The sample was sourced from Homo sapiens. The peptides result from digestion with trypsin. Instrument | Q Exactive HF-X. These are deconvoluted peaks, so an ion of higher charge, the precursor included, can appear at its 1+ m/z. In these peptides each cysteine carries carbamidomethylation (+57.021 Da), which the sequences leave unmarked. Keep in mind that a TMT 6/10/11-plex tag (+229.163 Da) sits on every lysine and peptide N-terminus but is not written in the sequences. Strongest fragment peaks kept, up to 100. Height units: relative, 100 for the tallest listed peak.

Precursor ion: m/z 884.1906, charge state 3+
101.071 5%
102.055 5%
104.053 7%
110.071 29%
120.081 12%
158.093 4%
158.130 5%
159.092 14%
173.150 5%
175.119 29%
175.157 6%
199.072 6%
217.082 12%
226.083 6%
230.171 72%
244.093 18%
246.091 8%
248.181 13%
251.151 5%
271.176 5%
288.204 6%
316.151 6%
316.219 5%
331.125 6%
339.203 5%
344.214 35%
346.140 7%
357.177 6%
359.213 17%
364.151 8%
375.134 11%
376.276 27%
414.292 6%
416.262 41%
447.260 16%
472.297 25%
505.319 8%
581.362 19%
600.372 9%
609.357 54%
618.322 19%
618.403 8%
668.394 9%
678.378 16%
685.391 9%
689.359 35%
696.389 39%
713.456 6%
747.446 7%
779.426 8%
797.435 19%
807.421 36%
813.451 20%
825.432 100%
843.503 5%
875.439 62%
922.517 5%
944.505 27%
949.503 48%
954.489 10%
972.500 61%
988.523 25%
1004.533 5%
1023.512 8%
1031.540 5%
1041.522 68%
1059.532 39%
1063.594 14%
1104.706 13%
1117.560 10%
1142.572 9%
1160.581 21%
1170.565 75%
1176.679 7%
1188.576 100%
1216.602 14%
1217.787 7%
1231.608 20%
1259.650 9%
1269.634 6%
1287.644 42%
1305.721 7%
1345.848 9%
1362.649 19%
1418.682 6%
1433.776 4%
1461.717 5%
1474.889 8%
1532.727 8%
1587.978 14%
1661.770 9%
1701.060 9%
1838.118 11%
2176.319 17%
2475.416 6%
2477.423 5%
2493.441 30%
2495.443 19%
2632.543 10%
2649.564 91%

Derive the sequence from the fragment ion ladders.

Precursor record: m/z 884.1906 | charge 3+ | neutral mass 2649.550 Da.

y ions in order from the C-terminus, measured from water plus a proton (19.018):
y1 376.276: +357.258 = K(+229.16)
y2 505.319: +129.043 = E
y3 618.403: +113.084 = L/I
y4 747.446: +129.043 = E
y5 1104.706: +357.260 = K(+229.16)
y6 1217.787: +113.081 = L/I
y7 1345.848: +128.061 = Q
y8 1474.889: +129.041 = E
y9 1587.978: +113.089 = L/I
y10 1701.060: +113.082 = L/I
y11 1838.118: +137.058 = H
y ion 2176.319: +338.201 = a gap, not read here
From the end of the y ladder to the whole peptide (MH+): 474.24 = a gap consistent with M + N, after taking off the terminal +229.16

b ions, from the N-terminus, starting at a proton (1.007):
b1 344.214: +343.207 = N with the terminal +229.16
b ion 685.391: +341.177 = a gap, not read here
b ion 813.451: +128.060 = Q
b ion 1063.594: +250.143 = a gap consistent with H + L/I
b ion 1176.679: +113.085 = L/I
b ion 1305.721: +129.042 = E
b ion 1433.776: +128.055 = Q

From b 344.214, y 2176.319 and the neutral mass: 131.03 = M
From b 685.391, y 2176.319 and the neutral mass: 210.15 = a gap consistent with L/I + P

These singly charged ions give only part of the sequence: NM(210.15 Da)QHLLEQLKELEK. L is written for L/I.

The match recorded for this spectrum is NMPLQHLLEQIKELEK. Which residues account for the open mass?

Gap 210.15 -> PL (210.137)
The peptide's calculated mass is 2649.550 Da.

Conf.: 99%
Fragment annotation: y1 376.276; y2 505.319; y3 618.403; y4 747.446; y5 1104.706; y6 1217.787; y7 1345.848; y8 1474.889; y9 1587.978; y10 1701.060; y11 1838.118; y14 2176.319; b1 344.214; b4 685.391; b5 813.451; b7 1063.594; b8 1176.679; b9 1305.721; b10 1433.776; a1 316.219; a2 447.260; immonium Q 101.071; immonium E 102.055; immonium M 104.053; immonium H 110.071; whole tag 230.171